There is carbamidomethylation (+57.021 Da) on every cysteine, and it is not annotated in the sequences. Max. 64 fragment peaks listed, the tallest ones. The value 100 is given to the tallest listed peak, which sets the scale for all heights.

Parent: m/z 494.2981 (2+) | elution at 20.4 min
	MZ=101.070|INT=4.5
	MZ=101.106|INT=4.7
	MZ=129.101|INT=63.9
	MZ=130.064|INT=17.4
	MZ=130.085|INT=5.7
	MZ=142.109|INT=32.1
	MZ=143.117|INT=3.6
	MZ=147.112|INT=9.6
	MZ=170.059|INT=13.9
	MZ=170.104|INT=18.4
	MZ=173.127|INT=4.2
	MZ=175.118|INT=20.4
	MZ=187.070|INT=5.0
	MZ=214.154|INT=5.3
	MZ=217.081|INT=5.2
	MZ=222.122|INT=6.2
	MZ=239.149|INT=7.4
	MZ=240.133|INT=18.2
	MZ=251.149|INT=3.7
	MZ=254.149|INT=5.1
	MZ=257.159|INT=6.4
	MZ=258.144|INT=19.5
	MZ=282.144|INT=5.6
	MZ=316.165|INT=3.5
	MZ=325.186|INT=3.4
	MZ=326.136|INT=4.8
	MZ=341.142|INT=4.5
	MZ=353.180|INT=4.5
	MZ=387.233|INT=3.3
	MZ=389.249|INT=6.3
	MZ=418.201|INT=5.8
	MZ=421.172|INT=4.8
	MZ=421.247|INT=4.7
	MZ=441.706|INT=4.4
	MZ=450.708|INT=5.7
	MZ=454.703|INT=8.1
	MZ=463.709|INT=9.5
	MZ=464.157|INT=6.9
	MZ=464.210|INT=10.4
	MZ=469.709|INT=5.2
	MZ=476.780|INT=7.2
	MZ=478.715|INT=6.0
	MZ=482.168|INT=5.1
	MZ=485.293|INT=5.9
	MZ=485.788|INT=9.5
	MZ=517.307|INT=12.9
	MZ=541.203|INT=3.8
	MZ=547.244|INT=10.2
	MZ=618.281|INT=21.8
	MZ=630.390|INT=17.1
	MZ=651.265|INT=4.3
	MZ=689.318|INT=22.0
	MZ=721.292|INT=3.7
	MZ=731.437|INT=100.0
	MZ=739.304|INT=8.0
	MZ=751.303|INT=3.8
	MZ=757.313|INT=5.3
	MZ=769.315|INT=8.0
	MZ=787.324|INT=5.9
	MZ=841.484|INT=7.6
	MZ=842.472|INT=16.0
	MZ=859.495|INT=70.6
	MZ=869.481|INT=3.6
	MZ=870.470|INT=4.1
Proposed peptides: {"KQTLQTLR": 0.99}
PTMs: none
Elemental formula: C42H78N14O13
Precursor error: -5.7 ppm
Bond coverage: 6 of 7
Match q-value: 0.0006
Source protein: Nucleoside triphosphate pyrophosphohydrolase (mazG, A5FGV7)
Protein positions: 29-36
Order not shown by the fragments: T6-L7
Fragment matches:
- imm. Q, 101.070
- a_1, 101.106
- y_1, 175.118
- b_2-H2O, 239.149
- b_2-NH3, 240.133
- b_2, 257.159
- y_3, 389.249
- y_7-H2O++, 421.247
- precursor-H2O++, 485.293
- precursor-NH3++, 485.788
- y_4, 517.307
- y_5, 630.390
- y_6, 731.437
- y_7-H2O, 841.484
- y_7-NH3, 842.472
- y_7, 859.495

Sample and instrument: Taxonomy: Flavobacterium johnsoniae UW101. Digestion of the proteins employed trypsin. MS used: Orbitrap Fusion Lumos.